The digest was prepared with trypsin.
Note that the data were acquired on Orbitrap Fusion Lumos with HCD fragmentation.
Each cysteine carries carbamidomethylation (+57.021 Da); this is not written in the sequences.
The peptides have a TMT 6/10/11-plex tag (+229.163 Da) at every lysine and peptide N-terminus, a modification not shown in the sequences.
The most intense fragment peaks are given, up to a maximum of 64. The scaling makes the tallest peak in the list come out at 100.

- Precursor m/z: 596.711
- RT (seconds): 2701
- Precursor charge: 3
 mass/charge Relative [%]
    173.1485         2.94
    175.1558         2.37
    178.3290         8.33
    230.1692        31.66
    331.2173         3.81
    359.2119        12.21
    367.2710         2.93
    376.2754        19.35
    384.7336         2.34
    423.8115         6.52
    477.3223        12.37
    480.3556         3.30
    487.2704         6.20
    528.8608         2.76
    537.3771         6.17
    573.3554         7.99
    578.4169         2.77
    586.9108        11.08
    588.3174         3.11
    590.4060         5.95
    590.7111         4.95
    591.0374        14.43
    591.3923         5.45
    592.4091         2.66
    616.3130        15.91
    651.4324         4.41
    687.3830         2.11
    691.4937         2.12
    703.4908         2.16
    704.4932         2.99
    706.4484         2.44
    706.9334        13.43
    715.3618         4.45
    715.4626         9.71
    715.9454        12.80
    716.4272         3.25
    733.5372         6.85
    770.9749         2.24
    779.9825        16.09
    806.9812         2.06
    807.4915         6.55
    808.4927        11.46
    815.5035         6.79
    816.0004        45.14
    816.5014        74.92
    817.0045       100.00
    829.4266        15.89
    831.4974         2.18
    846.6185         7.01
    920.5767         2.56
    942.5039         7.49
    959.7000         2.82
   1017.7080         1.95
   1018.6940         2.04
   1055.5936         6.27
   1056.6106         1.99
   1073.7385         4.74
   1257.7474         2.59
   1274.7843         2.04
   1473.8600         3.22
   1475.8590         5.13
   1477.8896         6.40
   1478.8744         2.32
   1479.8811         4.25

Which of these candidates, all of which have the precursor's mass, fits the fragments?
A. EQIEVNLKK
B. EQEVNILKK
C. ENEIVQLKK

Choice B (EQEVNILKK). Matching b and y ions: 12 for A, 19 for B and 12 for C.

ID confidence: 99%
Peak assignments: 230.1692: intact tag, 376.2754: y1, 616.3130: b3, 829.4266: b5, 591.0374: p-NH3^3, 706.9334: b8^2, 359.2119: b1, 586.9108: y6^2, 715.4626: y8^2, 942.5039: b6, 846.6185: y3, 733.5372: y2, 423.8115: y3^2, 1055.5936: b7, 487.2704: b2, 537.3771: y5^2, 590.7111: p-H2O^3, 1073.7385: y5, 651.4324: y7^2, 331.2173: a1, 480.3556: y4^2, 588.3174: a3, 367.2710: y2^2, 959.7000: y4, 528.8608: y5-NH3^2, 706.4484: y8-H2O^2